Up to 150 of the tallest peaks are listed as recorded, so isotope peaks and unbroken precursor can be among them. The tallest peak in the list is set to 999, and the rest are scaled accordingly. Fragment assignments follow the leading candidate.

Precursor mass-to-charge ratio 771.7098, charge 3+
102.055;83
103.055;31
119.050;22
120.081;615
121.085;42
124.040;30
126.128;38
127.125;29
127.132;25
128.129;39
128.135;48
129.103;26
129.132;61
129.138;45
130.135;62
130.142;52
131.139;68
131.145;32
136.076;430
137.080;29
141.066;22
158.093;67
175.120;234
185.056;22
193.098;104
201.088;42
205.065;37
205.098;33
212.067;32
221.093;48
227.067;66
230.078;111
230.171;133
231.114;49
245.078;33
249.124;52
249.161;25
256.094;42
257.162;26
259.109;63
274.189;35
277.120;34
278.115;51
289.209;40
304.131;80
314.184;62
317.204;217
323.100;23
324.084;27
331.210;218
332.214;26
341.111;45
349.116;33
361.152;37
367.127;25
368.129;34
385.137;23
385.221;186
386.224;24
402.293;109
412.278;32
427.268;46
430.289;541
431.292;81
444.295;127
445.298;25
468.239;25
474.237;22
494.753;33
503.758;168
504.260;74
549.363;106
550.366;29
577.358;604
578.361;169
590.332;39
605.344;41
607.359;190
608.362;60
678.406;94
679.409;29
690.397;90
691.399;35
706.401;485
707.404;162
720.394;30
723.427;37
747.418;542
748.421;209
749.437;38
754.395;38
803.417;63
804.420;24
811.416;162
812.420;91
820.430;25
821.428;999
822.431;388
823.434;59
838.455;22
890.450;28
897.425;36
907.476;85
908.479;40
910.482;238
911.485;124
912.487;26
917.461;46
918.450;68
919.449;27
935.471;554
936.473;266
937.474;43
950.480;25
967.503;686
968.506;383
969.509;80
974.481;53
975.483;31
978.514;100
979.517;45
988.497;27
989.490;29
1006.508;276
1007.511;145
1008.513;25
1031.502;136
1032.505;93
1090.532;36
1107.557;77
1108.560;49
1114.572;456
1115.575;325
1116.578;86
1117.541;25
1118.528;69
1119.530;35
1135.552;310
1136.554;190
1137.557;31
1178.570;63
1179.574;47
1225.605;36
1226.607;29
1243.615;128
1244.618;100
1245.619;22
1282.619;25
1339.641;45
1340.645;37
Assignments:
- y1 +R, 175.12
- y2 +V, 274.19
- y3 +G, 331.21
- y4 +L, 444.30
- y5 +Y, 607.36
- y6 +M(ox), 754.40
- y7 +G, 811.42
- y8 +Y, 974.48
- y9 +G, 1031.50
- y10 +F, 1178.57
- b1 +(tmt)-S, 317.20
- b2 +L, 430.29
- b3 +F, 577.36
- b4 +E, 706.40
- b5 +D, 821.43
- b6 +N, 935.47
- b7 +A, 1006.51
- b8 +E, 1135.55
- b9 +F, 1282.62
- b10 +G, 1339.64
- y1-NH3, 158.09
- y2-NH3, 257.16
- y3-NH3, 314.18
- y4-NH3, 427.27
- y5-NH3, 590.33
- y6-CH4SO, 690.40
- y7-CH4SO, 747.42
- y8-CH4SO, 910.48
- y9-CH4SO, 967.50
- y10-CH4SO, 1114.57
- y11-CH4SO, 1243.62
- b2-H2O, 412.28
- b5-H2O, 803.42
- b6-H2O, 917.46
- b6-NH3, 918.45
- b7-H2O, 988.50
- b7-NH3, 989.49
- b8-H2O, 1117.54
- b8-NH3, 1118.53
- a1, 289.21
- a2, 402.29
- a3, 549.36
- a4, 678.41
- a6, 907.48
- a7, 978.51
- a8, 1107.56
- internal GY-CO, 193.10
- internal AE, 201.09
- internal GM(ox), 205.07
- internal FG, 205.10
- internal GY, 221.09
- internal ED-H2O, 227.07
- internal DN, 230.08
- internal ED, 245.08
- internal FE-CO, 249.12
- internal FE-H2O, 259.11
- internal FE, 277.12
- internal GYG, 278.12
- internal YGM(ox), 368.13
- immonium E, 102.06
- immonium F, 120.08
- immonium Y, 136.08
- tag ion, 230.17
- reporter, 126.13
- reporter, 127.13
- reporter, 127.13
- reporter, 128.13
- reporter, 128.14
- reporter, 129.13
- reporter, 129.14
- reporter, 130.14
- reporter, 130.14
- reporter, 131.14
- reporter, 131.15
- immonium F+i, 121.09
- immonium Y+i, 137.08
- y3+i, 332.21
- b2+i, 431.29
- y4+i, 445.30
- a3+i, 550.37
- b3+i, 578.36
- y5+i, 608.36
- a4+i, 679.41
- y6-CH4SO+i, 691.40
- b4+i, 707.40
- y7-CH4SO+i, 748.42
- b5-H2O+i, 804.42
- y7+i, 812.42
- b5+i, 822.43
- b5+2i, 823.43
- a6+i, 908.48
- y8-CH4SO+i, 911.49
- y8-CH4SO+2i, 912.49
- b6-NH3+i, 919.45
- b6+i, 936.47
- b6+2i, 937.47
- y9-CH4SO+i, 968.51
- y9-CH4SO+2i, 969.51
- y8+i, 975.48
- a7+i, 979.52
- b7+i, 1007.51
- b7+2i, 1008.51
- y9+i, 1032.51
- a8+i, 1108.56
- y10-CH4SO+i, 1115.58
- y10-CH4SO+2i, 1116.58
- b8-NH3+i, 1119.53
- b8+i, 1136.55
- b8+2i, 1137.56
- y10+i, 1179.57
- y11-CH4SO+i, 1244.62
- y11-CH4SO+2i, 1245.62
- b10+i, 1340.65
Proposed peptides:
1) (tmt)-SLFEDNAEFGYGM(ox)YLGVR | 99%
Chemical formula: C102[13C]4H154N23[15N]O32S; Mass error: +3.9 ppm; Matched intensity: 91%; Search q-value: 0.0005; Source protein: Pyruvate:ferredoxin oxidoreductase (Dhaf_0054, B8FY18); Residues: 869-886; Measured neutral mass: 2312.108 Da

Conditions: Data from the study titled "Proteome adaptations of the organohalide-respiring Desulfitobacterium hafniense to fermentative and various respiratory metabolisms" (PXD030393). Derived from Desulfitobacterium hafniense DCB-2. Sample conditions: strain: DCB-2; material: cells; extract: OFF-Gel peptide fraction; fraction: 01. The enzyme used for digestion was trypsin. Fragment spectra were generated by HCD and measured on Orbitrap Fusion Lumos.